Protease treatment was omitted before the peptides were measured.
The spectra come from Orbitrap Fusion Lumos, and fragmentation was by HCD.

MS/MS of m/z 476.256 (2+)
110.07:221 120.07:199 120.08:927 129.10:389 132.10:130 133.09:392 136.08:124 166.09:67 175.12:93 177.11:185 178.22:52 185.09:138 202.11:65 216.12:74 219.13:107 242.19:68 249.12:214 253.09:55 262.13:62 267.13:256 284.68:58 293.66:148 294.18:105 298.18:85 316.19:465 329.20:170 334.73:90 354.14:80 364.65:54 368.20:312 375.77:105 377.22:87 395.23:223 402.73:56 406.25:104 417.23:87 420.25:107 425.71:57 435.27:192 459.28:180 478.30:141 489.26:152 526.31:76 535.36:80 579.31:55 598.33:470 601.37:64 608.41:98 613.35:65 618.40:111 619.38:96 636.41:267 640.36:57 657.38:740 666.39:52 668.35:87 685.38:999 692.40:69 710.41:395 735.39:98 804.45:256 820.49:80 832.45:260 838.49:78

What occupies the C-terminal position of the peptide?
T, threonine.

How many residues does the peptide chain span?
It contains 8 residues.

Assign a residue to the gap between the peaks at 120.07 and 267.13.
The peaks are 147.06 apart, matching phenylalanine (F) with residue mass 147.07.

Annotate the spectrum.
y1 120.07
imm F 120.08
y2-H2O 249.12
y2 267.13
b5++ 293.66
b4 489.26
a6 657.38
b6-NH3 668.35
b6 685.38
a7 804.45
b7 832.45

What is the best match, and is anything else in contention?
QRFGPVFT, probable
Likely also present: KIPPVTPSI [z=2] - y1 132.10, y2 219.13, b2 242.19, y3 316.19, y4 417.23, b5 535.36, y6 613.35, b6 636.41, y7 710.41, b8 820.49